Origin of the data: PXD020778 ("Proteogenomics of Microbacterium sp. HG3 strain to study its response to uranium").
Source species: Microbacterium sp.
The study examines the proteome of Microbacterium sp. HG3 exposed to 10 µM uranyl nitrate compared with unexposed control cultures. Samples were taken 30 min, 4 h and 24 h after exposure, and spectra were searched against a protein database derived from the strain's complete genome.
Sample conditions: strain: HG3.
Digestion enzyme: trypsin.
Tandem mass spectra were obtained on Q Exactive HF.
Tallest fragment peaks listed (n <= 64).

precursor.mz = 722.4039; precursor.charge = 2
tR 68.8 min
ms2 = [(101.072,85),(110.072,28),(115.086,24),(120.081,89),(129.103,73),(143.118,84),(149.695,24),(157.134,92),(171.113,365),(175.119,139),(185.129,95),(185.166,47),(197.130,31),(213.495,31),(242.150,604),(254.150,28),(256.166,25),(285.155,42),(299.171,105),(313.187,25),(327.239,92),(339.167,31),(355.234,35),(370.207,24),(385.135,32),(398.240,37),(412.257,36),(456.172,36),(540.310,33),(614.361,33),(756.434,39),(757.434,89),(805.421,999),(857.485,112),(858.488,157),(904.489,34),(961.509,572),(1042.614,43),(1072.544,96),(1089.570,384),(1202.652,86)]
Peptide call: VAALQGVPVSAFER [0.99]
Mods: none
Formula: C65H106N18O19
Calculated monoisotopic mass: 1442.7882 Da
Mass error: +3.5 ppm
Explained intensity: 83%
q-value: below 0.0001
Order not shown by the fragments: V1-A2, P8-E13
Peak labels:
- 175.12: y1
- 805.42: y7
- 904.49: y8
- 961.51: y9
- 1089.57: y10
- 1202.65: y11
- 171.11: b2
- 242.15: b3
- 355.23: b4
- 540.31: b6
- 1072.54: y10-NH3
- 143.12: a2
- 327.24: a4
- 157.13: AL-CO internal
- 185.13: AL internal
- 197.13: VP internal
- 254.15: GVP internal
- 256.17: AAL internal
- 285.16: QGV internal
- 299.17: LQG internal
- 313.19: ALQ internal
- 370.21: ALQG internal
- 398.24: LQGV internal
- 101.07: immonium Q
- 120.08: immonium F